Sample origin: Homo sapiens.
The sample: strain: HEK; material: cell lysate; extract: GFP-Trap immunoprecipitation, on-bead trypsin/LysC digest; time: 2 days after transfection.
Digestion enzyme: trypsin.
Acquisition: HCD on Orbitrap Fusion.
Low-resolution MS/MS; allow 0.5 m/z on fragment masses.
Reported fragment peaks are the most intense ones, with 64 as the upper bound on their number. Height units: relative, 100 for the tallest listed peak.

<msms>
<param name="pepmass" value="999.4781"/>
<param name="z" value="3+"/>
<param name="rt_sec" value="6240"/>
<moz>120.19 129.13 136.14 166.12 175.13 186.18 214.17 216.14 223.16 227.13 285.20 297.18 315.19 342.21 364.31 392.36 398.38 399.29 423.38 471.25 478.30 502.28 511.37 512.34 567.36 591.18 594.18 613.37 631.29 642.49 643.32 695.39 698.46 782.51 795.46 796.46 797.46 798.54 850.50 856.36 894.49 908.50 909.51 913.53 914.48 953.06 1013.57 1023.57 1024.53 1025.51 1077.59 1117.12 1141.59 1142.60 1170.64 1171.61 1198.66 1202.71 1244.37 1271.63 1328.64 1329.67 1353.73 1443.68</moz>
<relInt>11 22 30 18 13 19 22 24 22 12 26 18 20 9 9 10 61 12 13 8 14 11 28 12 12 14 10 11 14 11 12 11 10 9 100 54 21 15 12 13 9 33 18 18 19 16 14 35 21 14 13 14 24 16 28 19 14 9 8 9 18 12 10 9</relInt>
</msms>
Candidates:
1. FHLLPGTM(+15.99)VEGPEEDGTFDLPFQFTR 90%
2. FHLLP(+15.99)GTMVEGPEEDGTFDLPFQFTR 5%
The doubt is over which residue is modified.
Chemical formula: C137H198N32O42S; Calculated monoisotopic mass: 2995.4062 Da; Precursor error: +2.1 ppm; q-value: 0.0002; Organism: Homo sapiens; Order not fixed by the main ion series: F1-H2, P5-M8, V9-E10, P12-E14, F22-Q23, F24-T25
Fragment annotation (top candidate):
y6 795.46
b3 or y6^2 398.38
y6 iso1 796.46
y8 1023.57
y7 908.50
y9 1170.64
b4 511.37
b2 285.20
b10 1141.59
y8 iso1 1024.53
y9 iso1 1171.61
b8 913.53
y7 iso1 909.51
y11 1328.64
b10 iso1 1142.60
b11 1198.66
y3 423.38
y1 175.13
y11 iso1 1329.67
b4 iso1 512.34
imm. F 120.19
y5 698.46
y10 1271.63
y12 1443.68